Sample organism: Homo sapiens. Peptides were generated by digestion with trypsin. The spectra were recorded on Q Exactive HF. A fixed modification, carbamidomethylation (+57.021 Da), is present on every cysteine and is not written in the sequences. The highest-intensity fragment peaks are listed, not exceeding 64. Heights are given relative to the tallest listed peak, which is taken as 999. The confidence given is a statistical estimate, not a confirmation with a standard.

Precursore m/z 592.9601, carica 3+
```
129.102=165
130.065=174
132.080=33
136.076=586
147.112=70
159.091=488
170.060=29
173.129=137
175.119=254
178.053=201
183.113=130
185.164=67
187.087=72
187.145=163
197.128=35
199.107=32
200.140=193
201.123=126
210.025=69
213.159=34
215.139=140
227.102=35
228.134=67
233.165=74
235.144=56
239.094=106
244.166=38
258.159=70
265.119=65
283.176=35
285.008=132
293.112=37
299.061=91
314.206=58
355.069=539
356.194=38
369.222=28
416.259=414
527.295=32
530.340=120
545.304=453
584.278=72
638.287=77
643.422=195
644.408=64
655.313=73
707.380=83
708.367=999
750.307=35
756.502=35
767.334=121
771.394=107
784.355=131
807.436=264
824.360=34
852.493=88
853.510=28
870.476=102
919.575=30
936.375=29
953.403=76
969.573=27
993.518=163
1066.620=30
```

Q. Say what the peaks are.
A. 175.12 y1 +R | 416.26 y4 +GAI | 545.30 y5 +Q(+0.98) | 708.37 y6 +Y | 807.44 y7 +V | 993.52 y8 +W | 228.13 b2 +NL | 356.19 b3 +Q | 584.28 b5 +NN | 655.31 b6 +A | 784.36 b7 +E | 638.29 b6-NH3 | 767.33 b7-NH3 | 953.40 b8-NH3 | 200.14 a2 | 265.12 internal YQ(+0.98)-CO | 293.11 internal YQ(+0.98) | 136.08 Imm-Y | 159.09 Imm-W

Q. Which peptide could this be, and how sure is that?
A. NLQNNAEWVYQ(+0.98)GAIR
Est. probability: 99%

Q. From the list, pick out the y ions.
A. y1, y4, y5, y6, y7 and y8.